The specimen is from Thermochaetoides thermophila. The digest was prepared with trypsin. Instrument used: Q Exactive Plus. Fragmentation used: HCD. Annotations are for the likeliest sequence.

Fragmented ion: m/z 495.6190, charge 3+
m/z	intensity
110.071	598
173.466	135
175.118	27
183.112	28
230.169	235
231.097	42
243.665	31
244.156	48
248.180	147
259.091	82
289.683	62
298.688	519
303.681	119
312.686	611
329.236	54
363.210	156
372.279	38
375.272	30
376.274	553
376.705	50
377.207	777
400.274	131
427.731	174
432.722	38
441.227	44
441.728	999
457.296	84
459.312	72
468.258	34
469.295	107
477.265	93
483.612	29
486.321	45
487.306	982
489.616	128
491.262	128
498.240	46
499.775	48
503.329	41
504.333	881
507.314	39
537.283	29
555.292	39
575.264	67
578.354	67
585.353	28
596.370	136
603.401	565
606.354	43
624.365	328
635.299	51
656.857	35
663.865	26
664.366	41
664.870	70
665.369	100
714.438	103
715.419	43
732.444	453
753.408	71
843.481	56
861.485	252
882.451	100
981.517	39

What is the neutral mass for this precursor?
It is 1483.835 Da, since (m/z − 1.00728) × 3 gives that value.

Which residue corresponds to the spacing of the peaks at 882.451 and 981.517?
The spacing comes out at 99.066. That corresponds to valine (V), residue mass 99.068.

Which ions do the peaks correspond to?
376.274 -> y1 +K[TMT6plex], 504.333 -> y2 +Q, 603.401 -> y3 +V, 732.444 -> y4 +E, 861.485 -> y5 +E, 499.775 -> y6^2 +H, 400.274 -> b2 +[TMT6plex]-GL, 487.306 -> b3 +S, 624.365 -> b4 +H, 312.686 -> b4^2, 753.408 -> b5 +E, 377.207 -> b5^2, 882.451 -> b6 +E, 441.728 -> b6^2, 981.517 -> b7 +V, 491.262 -> b7^2, 555.292 -> b8^2 +Q, 486.321 -> y2-H2O, 244.156 -> y2-NH3^2, 714.438 -> y4-H2O, 715.419 -> y4-NH3, 843.481 -> y5-H2O, 469.295 -> b3-H2O, 606.354 -> b4-H2O, 303.681 -> b4-H2O^2, 432.722 -> b6-H2O^2, 372.279 -> a2, 459.312 -> a3, 596.370 -> a4, 489.616 -> precursor-H2O^3, 231.097 -> internal-EE-CO, 259.091 -> internal-EE, 110.071 -> imm(H), 230.169 -> cleaved tag

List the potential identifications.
{"[TMT6plex]-GLSHEEVQK[TMT6plex]": "99%"}

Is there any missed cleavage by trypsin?
No missed cleavages.

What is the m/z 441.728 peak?
The peak at m/z 441.728 is assigned to b6^2, which represents the first 6 residues (GLSHEE), charge 2+.